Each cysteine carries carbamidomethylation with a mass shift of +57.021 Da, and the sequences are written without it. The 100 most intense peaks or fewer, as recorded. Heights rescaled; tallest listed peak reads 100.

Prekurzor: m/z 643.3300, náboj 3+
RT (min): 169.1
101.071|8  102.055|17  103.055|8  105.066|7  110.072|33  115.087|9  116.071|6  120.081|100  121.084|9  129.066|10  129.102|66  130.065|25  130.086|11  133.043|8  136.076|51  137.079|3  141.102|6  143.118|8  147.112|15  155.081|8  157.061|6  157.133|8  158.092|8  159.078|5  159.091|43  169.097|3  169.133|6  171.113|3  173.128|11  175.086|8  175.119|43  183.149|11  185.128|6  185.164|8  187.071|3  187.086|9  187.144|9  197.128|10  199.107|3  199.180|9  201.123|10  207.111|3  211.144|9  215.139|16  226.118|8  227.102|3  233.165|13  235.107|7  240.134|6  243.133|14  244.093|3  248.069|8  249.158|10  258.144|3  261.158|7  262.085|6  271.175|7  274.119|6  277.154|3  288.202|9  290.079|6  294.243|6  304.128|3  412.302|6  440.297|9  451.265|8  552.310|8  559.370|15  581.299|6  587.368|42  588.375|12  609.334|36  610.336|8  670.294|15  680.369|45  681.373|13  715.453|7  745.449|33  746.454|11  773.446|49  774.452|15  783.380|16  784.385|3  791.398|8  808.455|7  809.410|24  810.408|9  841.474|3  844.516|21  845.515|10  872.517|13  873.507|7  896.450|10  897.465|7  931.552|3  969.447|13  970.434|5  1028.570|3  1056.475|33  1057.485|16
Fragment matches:
101.07 AG-28 internal
102.06 imm(E)
120.08 imm(F)
121.08 imm(F)+i
129.07 AG internal
133.04 imm(C(cam))
136.08 imm(Y)
137.08 imm(Y)+i
143.12 LG-28 internal
158.09 y1-17
159.08 GT internal
159.09 imm(W)
171.11 LG internal
175.12 y1
233.17 IF-28 internal
248.07 SC internal
249.16 YI-28 internal
261.16 IF internal
262.09 CE-28 internal
271.18 y2-17
277.15 YI internal
288.20 y2
290.08 CE internal
412.30 a4
440.30 b4
451.27 y3
552.31 y4
559.37 a5
587.37 b5
588.38 b5+i
609.33 y5
610.34 y5+i
680.37 y6
681.37 y6+i
745.45 a6
746.45 a6+i
773.45 b6
774.45 b6+i
791.40 y7-18
809.41 y7
810.41 y7+i
844.52 a7
845.52 a7+i
872.52 b7
969.45 y8
1056.48 y9
1057.49 y9+i
Suggested sequence: RLGIFWVSCEAGTYIR
Confidence: 0.90
Mods: only the fixed ones | Calculated monoisotopic mass: 1926.9774 Da | Observed mass: 1926.968 Da

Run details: The biological source of the sample is Homo sapiens. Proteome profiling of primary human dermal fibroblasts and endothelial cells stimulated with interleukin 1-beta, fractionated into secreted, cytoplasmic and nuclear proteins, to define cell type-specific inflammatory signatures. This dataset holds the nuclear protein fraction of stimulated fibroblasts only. Experimental condition: material: fibroblast cells; treatment: interleukin 1-beta; extract: nuclear protein fraction; method: data-dependent LC-MS/MS, Q Exactive, label-free. Proteins were digested with trypsin. The data were collected using HCD fragmentation.